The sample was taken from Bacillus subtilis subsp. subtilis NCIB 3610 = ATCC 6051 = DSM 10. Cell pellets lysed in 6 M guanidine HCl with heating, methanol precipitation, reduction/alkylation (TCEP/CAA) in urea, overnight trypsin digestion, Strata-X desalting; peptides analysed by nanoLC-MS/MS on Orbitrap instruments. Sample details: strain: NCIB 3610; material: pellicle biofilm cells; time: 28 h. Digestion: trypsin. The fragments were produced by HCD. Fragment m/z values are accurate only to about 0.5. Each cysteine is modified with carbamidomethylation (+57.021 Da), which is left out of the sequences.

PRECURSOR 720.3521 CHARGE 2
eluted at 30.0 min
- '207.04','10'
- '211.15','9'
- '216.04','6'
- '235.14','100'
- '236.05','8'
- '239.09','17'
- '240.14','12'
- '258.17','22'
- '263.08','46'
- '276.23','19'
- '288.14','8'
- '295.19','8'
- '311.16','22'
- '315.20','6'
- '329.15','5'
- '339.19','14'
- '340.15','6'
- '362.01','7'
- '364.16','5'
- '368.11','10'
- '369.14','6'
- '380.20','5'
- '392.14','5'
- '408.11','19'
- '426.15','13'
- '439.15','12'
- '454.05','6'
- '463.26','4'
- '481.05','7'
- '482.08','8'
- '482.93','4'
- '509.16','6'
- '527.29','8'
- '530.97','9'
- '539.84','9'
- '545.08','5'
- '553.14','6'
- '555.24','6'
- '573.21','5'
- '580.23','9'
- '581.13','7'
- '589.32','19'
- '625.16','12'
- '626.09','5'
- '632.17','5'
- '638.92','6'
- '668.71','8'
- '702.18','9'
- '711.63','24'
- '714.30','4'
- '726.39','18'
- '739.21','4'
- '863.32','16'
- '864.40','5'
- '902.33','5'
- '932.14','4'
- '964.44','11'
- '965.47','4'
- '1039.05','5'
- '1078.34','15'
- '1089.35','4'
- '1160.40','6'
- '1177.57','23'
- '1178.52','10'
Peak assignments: a2 235.14, y2-H2O 258.17, b2 263.08, y2 276.23, b3 362.01, b7²⁺ 408.11, y3 439.15, y8²⁺ 539.84, y9-H2O²⁺ 580.23, y9²⁺ 589.32, y4 625.16, y4 M+1 626.09, precursor-H2O²⁺ 711.63, b6 714.30, y5 726.39, y6 863.32, y6 M+1 864.40, y7 964.44, y7 M+1 965.47, y8 1078.34, y9-NH3 1160.40, y9 1177.57, y9 M+1 1178.52
First choice: YVVNTHTWYEK
ID confidence: 99%
Other contenders: -
Modifications: none | Molecular formula: C68H94N16O19 | Calculated mass: 1438.6881 Da | Error: +1.1 ppm | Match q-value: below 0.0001 | Protein's organism: Bacillus subtilis | Order taken from the database: Y1-V2, E10-K11